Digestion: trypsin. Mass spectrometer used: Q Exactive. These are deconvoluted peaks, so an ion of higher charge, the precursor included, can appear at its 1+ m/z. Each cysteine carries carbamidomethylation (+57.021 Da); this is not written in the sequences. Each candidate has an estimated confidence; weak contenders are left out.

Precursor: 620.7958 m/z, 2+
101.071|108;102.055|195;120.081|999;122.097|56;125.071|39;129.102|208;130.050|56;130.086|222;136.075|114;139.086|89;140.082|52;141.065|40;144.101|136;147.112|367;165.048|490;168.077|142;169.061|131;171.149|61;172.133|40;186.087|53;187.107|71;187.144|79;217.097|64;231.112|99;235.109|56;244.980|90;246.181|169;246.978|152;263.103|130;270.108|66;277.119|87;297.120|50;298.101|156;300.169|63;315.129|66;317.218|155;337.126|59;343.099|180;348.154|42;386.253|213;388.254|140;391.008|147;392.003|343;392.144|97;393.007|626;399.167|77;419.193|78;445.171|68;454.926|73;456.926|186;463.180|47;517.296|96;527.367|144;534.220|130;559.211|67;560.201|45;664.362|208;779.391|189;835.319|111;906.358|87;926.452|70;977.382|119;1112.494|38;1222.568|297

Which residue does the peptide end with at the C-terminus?
Lysine [K].

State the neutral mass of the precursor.
1239.577 Da, where the mass equals 2 times (m/z − 1.00728).

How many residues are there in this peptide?
Number of residues: 11.

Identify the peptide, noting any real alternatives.
1. QGEFDFEAAVK, probability 0.99

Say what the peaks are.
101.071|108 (a1);102.055|195 (immonium E);120.081|999 (immonium F);122.097|56 (n/a);125.071|39 (n/a);129.102|208 (y1-H2O);130.050|56 (n/a);130.086|222 (y1-NH3);136.075|114 (n/a);139.086|89 (n/a);140.082|52 (n/a);141.065|40 (n/a);144.101|136 (n/a);147.112|367 (y1);165.048|490 (n/a);168.077|142 (b2-H2O);169.061|131 (b2-NH3);171.149|61 (n/a);172.133|40 (n/a);186.087|53 (b2);187.107|71 (n/a);187.144|79 (n/a);217.097|64 (n/a);231.112|99 (n/a);235.109|56 (int FD-CO);244.980|90 (n/a);246.181|169 (y2);246.978|152 (n/a);263.103|130 (int FD);270.108|66 (n/a);277.119|87 (int EF);297.120|50 (b3-H2O);298.101|156 (b3-NH3);300.169|63 (n/a);315.129|66 (b3);317.218|155 (y3);337.126|59 (n/a);343.099|180 (n/a);348.154|42 (int FEA);386.253|213 (n/a);388.254|140 (y4);391.008|147 (n/a);392.003|343 (n/a);392.144|97 (int EFD);393.007|626 (n/a);399.167|77 (n/a);419.193|78 (int FEAA);445.171|68 (b4-NH3);454.926|73 (n/a);456.926|186 (n/a);463.180|47 (int DFEA);517.296|96 (y5);527.367|144 (n/a);534.220|130 (n/a);559.211|67 (b5-H2O);560.201|45 (b5-NH3);664.362|208 (y6);779.391|189 (y7);835.319|111 (b7-H2O);906.358|87 (b8-H2O);926.452|70 (y8);977.382|119 (n/a);1112.494|38 (n/a);1222.568|297 (n/a)